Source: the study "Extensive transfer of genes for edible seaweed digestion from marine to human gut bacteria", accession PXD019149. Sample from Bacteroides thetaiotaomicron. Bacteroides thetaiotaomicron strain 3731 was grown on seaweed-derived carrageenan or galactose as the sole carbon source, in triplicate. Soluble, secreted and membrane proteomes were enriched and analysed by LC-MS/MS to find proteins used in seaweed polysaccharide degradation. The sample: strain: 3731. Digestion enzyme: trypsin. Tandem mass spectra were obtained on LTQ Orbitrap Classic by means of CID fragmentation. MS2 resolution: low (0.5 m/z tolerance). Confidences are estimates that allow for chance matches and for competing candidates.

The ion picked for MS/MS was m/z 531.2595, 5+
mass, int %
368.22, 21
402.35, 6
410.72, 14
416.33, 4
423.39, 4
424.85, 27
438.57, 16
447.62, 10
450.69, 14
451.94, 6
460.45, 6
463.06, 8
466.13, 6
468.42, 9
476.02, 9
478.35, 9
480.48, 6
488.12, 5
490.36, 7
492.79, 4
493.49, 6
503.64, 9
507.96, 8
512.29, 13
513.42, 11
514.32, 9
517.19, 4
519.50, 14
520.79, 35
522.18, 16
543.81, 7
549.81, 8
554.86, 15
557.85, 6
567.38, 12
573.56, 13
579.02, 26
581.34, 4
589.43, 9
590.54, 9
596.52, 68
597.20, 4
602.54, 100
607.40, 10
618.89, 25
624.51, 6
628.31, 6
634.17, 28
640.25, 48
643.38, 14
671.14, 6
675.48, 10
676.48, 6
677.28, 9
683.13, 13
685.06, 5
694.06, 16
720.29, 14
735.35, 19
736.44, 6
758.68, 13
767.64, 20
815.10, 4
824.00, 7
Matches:
1. KEGYEQISAIFTETADQEKEHAK | 0.99
Elemental formula: C115H178N30O42 | Mass error: -3.9 ppm | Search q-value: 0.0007 | Organism: Bacteroides thetaiotaomicron | Measured neutral mass: 2651.261 Da | Residues whose order the peaks leave open: K1-Y4, E13-K23
Ions assigned:
643.38 → y11^2
694.06 → y12^2
767.64 → y13^2
824.00 → y14^2
602.54 → y16^3
640.25 → y17^3
478.35 → b4
607.40 → b5
735.35 → b6
368.22 → b6^2
424.85 → b7^2
468.42 → b8^2
736.44 → b6+i